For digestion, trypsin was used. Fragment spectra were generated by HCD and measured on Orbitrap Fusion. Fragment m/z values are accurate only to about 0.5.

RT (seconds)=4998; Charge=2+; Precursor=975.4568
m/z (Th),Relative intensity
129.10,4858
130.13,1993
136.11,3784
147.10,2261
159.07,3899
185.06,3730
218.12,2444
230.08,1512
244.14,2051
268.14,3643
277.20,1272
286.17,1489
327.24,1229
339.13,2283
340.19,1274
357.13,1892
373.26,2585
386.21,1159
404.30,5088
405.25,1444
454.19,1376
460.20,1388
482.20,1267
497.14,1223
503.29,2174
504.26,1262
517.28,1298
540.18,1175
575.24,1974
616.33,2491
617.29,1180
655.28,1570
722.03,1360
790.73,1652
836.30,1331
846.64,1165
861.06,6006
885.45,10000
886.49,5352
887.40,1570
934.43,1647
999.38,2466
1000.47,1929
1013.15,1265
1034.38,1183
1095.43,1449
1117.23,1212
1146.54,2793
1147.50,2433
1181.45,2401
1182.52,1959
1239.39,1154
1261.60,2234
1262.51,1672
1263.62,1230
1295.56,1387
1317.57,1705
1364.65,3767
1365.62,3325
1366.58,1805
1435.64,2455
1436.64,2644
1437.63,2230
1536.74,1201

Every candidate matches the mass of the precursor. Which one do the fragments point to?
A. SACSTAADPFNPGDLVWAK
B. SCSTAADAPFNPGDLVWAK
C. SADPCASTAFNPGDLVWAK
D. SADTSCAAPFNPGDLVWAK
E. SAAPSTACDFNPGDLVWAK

E fits best. b and y ions matched: 9 for A, 8 for B, 10 for C, 9 for D and 16 for E.

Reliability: very high
Interpreted peaks:
  885.45 y8
  861.06 y16²⁺
  886.49 y8 M+1
  404.30 y3
  129.10 y1-H2O
  1364.65 y12
  1365.62 y12 M+1
  1146.54 y10
  1436.64 y13 M+1
  616.33 y5
  999.38 y9
  1435.64 y13
  218.12 y2
  1147.50 y10 M+1
  147.10 y1
  1261.60 y11
  503.29 y4
  1000.47 y9 M+1
  1317.57 b14-NH3
  1262.51 y11 M+1
  230.08 b3
  405.25 y3 M+1
  327.24 b4
  497.14 b6-H2O
  1536.74 y14
  617.29 y5 M+1
  386.21 a5 or y3-H2O